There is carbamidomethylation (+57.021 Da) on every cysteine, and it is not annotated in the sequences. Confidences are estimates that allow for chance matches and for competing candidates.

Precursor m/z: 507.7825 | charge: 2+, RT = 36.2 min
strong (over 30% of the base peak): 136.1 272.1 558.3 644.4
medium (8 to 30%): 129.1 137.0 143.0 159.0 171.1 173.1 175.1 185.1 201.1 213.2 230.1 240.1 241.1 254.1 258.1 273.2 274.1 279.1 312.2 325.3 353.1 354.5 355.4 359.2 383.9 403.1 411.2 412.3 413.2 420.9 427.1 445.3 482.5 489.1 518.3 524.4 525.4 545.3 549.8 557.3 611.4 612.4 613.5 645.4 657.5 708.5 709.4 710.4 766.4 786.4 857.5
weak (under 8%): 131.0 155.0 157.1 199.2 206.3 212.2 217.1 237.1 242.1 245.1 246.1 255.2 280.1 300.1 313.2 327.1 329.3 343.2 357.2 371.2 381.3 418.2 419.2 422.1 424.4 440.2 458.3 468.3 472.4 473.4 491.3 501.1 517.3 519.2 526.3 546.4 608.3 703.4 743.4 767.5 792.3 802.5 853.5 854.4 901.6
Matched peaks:
y1: 175.1
y4: 458.3
y5: 545.3
y6: 644.4
b2: 171.1
b4: 371.2
b6: 557.3
y1-H2O: 157.1
y4-H2O: 440.2
b4-H2O: 353.1
a2: 143.0
a4: 343.2
b3-H2O or y2-H2O: 254.1
y2 or b3: 272.1
y5 13C: 546.4
y6 13C: 645.4
Leading candidate: LGTVVSADPR (0.99)
Modifications: none
Chemical formula: C43H75N13O15
Bond coverage: 5 of 9
Observed mass: 1013.550 Da

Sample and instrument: Digest: trypsin. Instrument and fragmentation method: Orbitrap Fusion, HCD. Fragment tolerance: 0.5 m/z.